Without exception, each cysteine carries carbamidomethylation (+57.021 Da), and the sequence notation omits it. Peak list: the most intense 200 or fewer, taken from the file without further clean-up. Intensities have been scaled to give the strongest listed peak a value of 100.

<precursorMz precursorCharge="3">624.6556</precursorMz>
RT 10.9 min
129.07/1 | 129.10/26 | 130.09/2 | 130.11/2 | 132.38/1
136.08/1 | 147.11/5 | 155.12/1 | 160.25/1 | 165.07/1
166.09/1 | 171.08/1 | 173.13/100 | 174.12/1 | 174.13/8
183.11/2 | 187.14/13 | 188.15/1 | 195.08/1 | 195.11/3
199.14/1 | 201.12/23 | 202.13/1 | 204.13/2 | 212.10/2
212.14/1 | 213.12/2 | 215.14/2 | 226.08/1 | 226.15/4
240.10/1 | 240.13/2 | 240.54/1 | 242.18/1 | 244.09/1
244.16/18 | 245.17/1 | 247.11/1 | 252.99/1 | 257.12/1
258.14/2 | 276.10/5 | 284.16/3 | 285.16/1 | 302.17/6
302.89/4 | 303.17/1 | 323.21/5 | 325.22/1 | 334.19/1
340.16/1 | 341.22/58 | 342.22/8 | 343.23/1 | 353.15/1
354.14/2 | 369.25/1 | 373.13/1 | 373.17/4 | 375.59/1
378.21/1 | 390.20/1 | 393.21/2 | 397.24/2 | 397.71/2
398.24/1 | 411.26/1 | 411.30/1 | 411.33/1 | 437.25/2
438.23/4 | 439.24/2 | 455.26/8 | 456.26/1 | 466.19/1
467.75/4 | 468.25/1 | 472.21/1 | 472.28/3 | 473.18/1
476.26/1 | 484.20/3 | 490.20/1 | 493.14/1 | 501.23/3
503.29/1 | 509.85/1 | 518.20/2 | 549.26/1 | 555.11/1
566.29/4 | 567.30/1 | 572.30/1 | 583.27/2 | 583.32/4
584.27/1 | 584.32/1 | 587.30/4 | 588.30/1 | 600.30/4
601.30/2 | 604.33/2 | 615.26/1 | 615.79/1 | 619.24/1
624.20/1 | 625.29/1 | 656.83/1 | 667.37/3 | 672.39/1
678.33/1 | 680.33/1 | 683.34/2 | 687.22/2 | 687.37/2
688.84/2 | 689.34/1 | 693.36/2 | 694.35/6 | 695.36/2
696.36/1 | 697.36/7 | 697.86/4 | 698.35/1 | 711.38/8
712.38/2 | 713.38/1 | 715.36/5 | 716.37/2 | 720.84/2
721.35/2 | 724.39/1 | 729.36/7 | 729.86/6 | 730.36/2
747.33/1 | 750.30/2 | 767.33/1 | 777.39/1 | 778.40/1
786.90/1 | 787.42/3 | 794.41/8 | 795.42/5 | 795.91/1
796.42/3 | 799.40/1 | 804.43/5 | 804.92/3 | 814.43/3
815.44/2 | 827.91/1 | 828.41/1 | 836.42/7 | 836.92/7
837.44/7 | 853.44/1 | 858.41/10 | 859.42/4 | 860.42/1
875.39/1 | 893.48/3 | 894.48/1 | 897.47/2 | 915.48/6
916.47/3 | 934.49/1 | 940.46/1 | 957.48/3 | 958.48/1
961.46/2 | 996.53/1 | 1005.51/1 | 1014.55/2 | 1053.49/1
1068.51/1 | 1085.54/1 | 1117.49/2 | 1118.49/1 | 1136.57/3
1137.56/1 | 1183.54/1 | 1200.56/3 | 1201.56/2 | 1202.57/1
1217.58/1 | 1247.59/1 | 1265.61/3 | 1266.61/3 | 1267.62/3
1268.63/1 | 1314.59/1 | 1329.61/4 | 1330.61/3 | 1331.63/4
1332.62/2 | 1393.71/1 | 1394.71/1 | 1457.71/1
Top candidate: TVTIKEDQVM[+15.9949]QQNPPK (confident)
Elemental formula: C79H134N22O28S
Calculated mass: 1870.9459 Da
Error: -0.5 ppm
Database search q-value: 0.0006
Source protein: Myosin-6 (Myh6, Q02566)
Residues: 68-83
Observed mass: 1870.945 Da
Residues whose order the peaks leave open: T1-V2
Assignments:
y1-18	129.10
y1-17	130.09
y1-18+i	130.11
y1	147.11
a2	173.13
a2+i	174.13
b2-18	183.11
int TI-28	187.14
int TI-28+i	188.15
int PP	195.11
b2	201.12
b2+i	202.13
int NP	212.10
int TI	215.14
y2-18	226.15
int KE-18	240.13
int IK	242.18
int DQ	244.09
y2	244.16
y2+i	245.17
int VM[+15.9949]	247.11
int QQ	257.12
int KE	258.14
int M[+15.9949]Q	276.10
b3-18	284.16
b3-18+i	285.16
b3	302.17
b3+i	303.17
y3-18	323.21
int TIK-18	325.22
int QNP	340.16
y3	341.22
y3+i	342.22
int TIK	343.23
int EDQ	373.13
int KED	373.17
b4-18	397.24
y4-18	437.25
y4-17	438.23
y4-17+i	439.24
y4	455.26
y4+i	456.26
int EDQV	472.21
int TIKE	472.28
int KEDQ	501.23
int M[+15.9949]QQN	518.20
y5-17	566.29
y5-17+i	567.30
y5	583.32
y5+i	584.32
b6	672.39
y6-17	694.35
y6-17+i	695.36
y6-17+2i	696.36
y12-64(2+)	697.36
y12-64(2+)+i	697.86
y12-64(2+)+2i	698.35
y6	711.38
y6+i	712.38
y6+2i	713.38
y12-17(2+)	720.84
y12-17(2+)+i	721.35
y12(2+)	729.36
y12(2+)+i	729.86
y12(2+)+2i	730.36
y13-17(2+)	777.39
b7	787.42
y7-64	794.41
y7-64+i	795.42
y14-17(2+)	827.91
y14-17(2+)+i	828.41
y14(2+)	836.42
y14(2+)+i	836.92
y7	858.41
y7+i	859.42
y7+2i	860.42
y8-64	893.48
y8-64+i	894.48
b8-18	897.47
b8	915.48
b8+i	916.47
y8-17	940.46
y8	957.48
y8+i	958.48
b9-18	996.53
b9	1014.55
y9-17	1068.51
y9	1085.54
y10-64	1136.57
y10-64+i	1137.56
y10-17	1183.54
y10	1200.56
y10+i	1201.56
y10+2i	1202.57
y11-64	1265.61
y11-64+i	1266.61
y11-64+2i	1267.62
y11-64+3i	1268.63
y11	1329.61
y11+i	1330.61
y12-64	1393.71
y12-64+i	1394.71
y12	1457.71

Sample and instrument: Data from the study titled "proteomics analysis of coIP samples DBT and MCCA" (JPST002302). The origin of the sample is Mus musculus. Experimental condition: genotype: wild type; treatment: IgG control pull-down. The protein sample was treated with trypsin for digestion. Mass spectrometer Q Exactive, fragmentation HCD.